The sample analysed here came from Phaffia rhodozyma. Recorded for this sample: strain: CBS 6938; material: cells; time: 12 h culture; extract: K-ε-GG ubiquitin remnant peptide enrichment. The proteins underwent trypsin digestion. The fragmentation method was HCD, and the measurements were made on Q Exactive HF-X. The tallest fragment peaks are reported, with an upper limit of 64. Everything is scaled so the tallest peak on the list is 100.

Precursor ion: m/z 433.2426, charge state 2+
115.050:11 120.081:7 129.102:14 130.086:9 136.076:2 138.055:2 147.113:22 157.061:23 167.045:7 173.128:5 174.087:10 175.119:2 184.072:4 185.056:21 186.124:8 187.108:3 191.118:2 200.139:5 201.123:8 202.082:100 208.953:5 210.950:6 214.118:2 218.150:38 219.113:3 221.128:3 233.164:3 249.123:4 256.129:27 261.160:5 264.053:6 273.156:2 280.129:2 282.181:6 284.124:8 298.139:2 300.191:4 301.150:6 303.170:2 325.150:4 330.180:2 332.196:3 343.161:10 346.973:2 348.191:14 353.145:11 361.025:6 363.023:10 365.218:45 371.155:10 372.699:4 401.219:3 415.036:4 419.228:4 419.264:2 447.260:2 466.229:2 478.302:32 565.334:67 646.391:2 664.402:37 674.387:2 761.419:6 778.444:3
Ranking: {"SNVSIFAK": "99%"}
PTMs: none
Elemental formula: C39H64N10O12
Share of listed intensity explained: 75%
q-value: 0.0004
Taxon: Phaffia rhodozyma
Precursor neutral mass: 864.471 Da
Order not fixed by the main ion series: none
Identified fragments: y1 +K (147.113), y2 +A (218.150), y3 +F (365.218), y4 +I (478.302), y5 +S (565.334), y6 +V (664.402), y7 +N (778.444), b2 +SN (202.082), b3 +V (301.150), y1-18 (129.102), y1-17 (130.086), y2-18 (200.139), y2-17 (201.123), y3-17 (348.191), y6-18 (646.391), y7-17 (761.419), b2-18 (184.072), b2-17 (185.056), b3-17 (284.124), b4-17 (371.155), a2 (174.087), a3 (273.156), internal NV-28 (186.124), internal VS (187.108), internal FA-28 (191.118), internal NV (214.118), internal FA (219.113), internal IF-28 (233.164), internal IF (261.160), internal VSI-18 (282.181), internal VSI (300.191), internal IFA (332.196), internal SIFA (419.228), internal VSIF (447.260), imm. F (120.081)